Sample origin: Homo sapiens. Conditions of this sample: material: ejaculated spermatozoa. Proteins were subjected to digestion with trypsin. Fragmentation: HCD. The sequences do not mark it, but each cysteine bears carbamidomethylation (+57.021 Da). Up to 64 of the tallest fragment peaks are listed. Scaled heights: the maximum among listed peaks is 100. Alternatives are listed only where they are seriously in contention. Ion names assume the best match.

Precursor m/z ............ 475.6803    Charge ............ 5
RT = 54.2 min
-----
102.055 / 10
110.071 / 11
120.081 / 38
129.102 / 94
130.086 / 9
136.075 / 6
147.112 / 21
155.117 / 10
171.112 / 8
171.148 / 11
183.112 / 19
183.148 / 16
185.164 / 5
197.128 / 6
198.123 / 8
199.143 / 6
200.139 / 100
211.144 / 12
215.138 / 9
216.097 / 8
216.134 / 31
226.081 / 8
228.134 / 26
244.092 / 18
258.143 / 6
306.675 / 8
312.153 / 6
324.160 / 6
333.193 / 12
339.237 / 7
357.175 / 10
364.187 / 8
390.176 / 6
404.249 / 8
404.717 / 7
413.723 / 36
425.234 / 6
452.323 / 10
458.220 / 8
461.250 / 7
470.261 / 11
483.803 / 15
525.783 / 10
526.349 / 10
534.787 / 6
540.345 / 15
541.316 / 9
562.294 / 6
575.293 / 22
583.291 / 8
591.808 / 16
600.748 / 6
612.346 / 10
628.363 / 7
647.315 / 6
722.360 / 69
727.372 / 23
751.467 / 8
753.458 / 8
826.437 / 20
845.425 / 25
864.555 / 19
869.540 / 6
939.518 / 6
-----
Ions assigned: {"y1 +K": 147.112, "y3 +KE": 404.249, "y4 +H": 541.316, "y5 +A": 612.346, "y5++": 306.675, "y6 +D": 727.372, "y6++": 364.187, "y7 +V": 826.437, "y7++": 413.723, "y8 +I": 939.518, "y8++": 470.261, "y9++ +E": 534.787, "y10++ +N": 591.808, "b2 +SK": 216.134, "b5++ +PTT": 258.143, "b6 +L": 628.363, "b9++ +KPI": 483.803, "b10++ +I": 540.345, "y1-H2O": 129.102, "y1-NH3": 130.086, "y7-H2O++": 404.717, "y9-H2O++": 525.783, "y10-NH3++": 583.291, "b2-H2O": 198.123, "internal LKP": 339.237, "internal LNE": 357.175, "internal LKPI": 452.323, "Imm-E": 102.055, "Imm-H": 110.071}
Call: SKPTTLKPIILNEIVDAHKEK
How sure: 99%
Modified residues: none
Molecular formula: C107H184N28O32
Monoisotopic mass: 2373.3631 Da
Cleavages seen: 14 of 20
Protein's organism: Homo sapiens
Measured neutral mass: 2373.365 Da
Order taken from the database: S1-K2, P3-T5, K7-I9, K19-E20